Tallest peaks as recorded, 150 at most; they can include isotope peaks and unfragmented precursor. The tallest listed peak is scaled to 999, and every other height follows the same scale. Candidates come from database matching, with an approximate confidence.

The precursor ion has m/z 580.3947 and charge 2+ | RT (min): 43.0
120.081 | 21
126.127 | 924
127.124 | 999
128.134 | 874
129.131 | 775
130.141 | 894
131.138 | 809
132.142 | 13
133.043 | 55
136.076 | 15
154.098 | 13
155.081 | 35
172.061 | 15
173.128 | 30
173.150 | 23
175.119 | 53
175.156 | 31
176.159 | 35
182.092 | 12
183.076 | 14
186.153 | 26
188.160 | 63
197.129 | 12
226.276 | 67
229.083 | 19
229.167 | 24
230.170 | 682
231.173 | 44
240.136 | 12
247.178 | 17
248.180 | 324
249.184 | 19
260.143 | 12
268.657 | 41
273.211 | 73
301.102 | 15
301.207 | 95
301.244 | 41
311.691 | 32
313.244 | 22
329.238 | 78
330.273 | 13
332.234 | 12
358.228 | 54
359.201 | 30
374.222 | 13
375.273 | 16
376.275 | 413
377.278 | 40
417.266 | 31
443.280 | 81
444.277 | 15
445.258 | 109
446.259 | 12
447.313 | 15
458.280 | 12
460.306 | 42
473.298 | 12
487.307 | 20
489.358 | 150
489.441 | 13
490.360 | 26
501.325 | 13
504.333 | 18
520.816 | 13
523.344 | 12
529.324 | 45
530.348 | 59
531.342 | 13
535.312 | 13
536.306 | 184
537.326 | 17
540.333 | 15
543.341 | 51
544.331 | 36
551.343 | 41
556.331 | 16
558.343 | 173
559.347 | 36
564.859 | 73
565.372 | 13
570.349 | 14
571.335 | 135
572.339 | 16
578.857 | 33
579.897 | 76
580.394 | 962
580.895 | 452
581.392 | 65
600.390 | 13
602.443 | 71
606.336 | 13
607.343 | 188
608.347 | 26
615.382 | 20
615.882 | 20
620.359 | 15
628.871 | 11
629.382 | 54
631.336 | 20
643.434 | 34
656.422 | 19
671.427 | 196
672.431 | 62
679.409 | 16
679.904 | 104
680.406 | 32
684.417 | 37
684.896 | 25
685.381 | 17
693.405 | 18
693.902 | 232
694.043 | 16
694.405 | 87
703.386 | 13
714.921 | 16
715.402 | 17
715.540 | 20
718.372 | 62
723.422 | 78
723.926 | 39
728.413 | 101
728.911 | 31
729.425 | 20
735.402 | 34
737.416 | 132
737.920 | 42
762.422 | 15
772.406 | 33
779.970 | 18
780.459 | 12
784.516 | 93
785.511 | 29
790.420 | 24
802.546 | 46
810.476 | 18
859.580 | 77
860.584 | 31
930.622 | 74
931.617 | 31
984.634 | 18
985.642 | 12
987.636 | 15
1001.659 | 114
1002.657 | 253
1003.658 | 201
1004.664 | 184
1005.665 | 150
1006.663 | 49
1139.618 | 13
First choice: (tmt)-AGSLILK(tmt)
How sure: weak
Alternative assignments: (tmt)-AGSLLLK(tmt), weak
Peaks accounted for, assuming the first:
376.275,y1+ +K(tmt)
489.358,y2+ +L
602.443,y3+ +I
859.580,y6+ +GSL
301.207,b1+ +(tmt)-A
358.228,b2+ +G
445.258,b3+ +S
558.343,b4+ +L
671.427,b5+ +I
784.516,b6+ +L
540.333,b4-H2O+
273.211,a1+
417.266,a3+
530.348,a4+
643.434,a5+
580.394,parent++
230.170,cleaved tag
126.127,reporter ion
127.124,reporter ion
128.134,reporter ion
129.131,reporter ion
130.141,reporter ion
131.138,reporter ion
132.142,reporter ion isotope
231.173,cleaved tag isotope
377.278,y1+ isotope
446.259,b3+ isotope
490.360,y2+ isotope
559.347,b4+ isotope
580.895,parent++ isotope
581.392,parent++ 2nd isotope
672.431,b5+ isotope
860.584,y6+ isotope

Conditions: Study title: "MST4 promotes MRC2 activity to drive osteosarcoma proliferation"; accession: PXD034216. The material is from Homo sapiens. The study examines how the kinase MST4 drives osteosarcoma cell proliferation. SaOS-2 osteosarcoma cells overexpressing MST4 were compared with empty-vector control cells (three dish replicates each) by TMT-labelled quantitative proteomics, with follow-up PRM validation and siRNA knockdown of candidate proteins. Experimental condition: strain: SaOS-2; material: osteosarcoma cells; tmt mix: MST4 overexpression and empty vector control, three replicates each. Digestion: trypsin. For these measurements the instrument was Orbitrap Fusion and fragmentation was done by HCD.